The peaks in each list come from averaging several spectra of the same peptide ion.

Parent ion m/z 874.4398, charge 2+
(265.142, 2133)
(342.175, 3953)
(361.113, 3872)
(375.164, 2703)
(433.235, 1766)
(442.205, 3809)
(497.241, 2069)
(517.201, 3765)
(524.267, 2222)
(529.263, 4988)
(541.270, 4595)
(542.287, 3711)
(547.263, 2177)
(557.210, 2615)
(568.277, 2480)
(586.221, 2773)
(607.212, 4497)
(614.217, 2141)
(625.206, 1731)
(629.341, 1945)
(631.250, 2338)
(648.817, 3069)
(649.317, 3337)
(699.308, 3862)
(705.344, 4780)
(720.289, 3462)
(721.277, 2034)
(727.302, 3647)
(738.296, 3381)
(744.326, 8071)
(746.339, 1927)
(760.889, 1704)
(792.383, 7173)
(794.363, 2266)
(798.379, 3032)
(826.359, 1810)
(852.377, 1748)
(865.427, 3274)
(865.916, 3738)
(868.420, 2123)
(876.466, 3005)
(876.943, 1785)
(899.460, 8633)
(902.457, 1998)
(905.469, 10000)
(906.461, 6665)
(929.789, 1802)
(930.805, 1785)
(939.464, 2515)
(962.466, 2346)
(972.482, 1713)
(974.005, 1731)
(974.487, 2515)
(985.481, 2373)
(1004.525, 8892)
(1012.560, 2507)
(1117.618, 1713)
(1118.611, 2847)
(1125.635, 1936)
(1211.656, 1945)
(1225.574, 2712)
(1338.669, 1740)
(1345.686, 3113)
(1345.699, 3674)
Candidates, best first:
#1 MDGVNNIVLSYTFFK, high, 99%
Molecular formula: C81H122N18O23S | Monoisotopic mass: 1746.8651 Da | Share of listed intensity explained: 40% | Order taken from the database: M1-V4, T12-K15
Explained peaks: 905.469 (y7), 1004.525 (y8), 744.326 (b7), 792.383 (y6), 906.461 (y7 M+1), 705.344 (y5), 342.175 (internal NNI), 517.201 (b5), 865.916 (precursor-NH3^2), 542.287 (y4), 1345.699 (y11), 727.302 (b7-NH3), 865.427 (precursor-H2O^2), 939.464 (b9-NH3), 631.250 (b6), 614.217 (b6-NH3), 826.359 (b8-NH3), 1117.618 (y9)

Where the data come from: Sample from Zea mays. Fragmentation by CID.